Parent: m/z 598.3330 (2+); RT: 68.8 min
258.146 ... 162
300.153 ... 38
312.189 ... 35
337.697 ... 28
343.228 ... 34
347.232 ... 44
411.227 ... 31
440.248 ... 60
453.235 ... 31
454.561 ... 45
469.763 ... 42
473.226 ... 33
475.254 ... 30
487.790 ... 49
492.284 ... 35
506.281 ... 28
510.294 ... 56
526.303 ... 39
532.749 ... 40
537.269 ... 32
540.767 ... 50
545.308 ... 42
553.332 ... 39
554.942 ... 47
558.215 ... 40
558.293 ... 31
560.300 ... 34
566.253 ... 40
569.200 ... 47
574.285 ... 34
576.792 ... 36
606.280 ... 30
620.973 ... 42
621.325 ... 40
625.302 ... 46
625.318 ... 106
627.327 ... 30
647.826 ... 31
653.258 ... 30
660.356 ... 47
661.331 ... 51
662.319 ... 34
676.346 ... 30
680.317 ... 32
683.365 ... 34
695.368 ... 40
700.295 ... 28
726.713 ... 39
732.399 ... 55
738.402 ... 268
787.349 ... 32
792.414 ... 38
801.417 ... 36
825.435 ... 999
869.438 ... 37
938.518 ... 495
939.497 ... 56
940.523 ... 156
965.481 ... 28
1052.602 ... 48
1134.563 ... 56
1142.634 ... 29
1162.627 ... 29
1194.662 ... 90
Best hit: SGLISLDYSIK
Confidence: 0.99
Mods: none; Matched intensity: 52%; Cleavages seen: 7 of 10; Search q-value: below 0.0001; From protein: Long-chain fatty acid transport protein (SAMN05444388_102519, A0A1M5JH20); Protein positions: 369-379; Protein's organism: Flavobacterium johnsoniae; Neutral mass: 1194.651 Da; Order not fixed by the main ion series: S1-G2, S9-K11
What each peak is: 258.146 is b3 | 347.232 is y3 | 440.248 is b5-H2O | 469.763 is y8²⁺ | 492.284 is y4-H2O | 510.294 is y4 | 526.303 is y9²⁺ | 553.332 is b6-H2O | 625.318 is y5 | 738.402 is y6 | 825.435 is y7 | 938.518 is y8

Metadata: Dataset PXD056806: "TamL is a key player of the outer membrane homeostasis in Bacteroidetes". The sample is from Flavobacterium johnsoniae. Conditions of this sample: medium: CYE medium. Proteolysis was carried out with trypsin. Instrument: timsTOF Pro.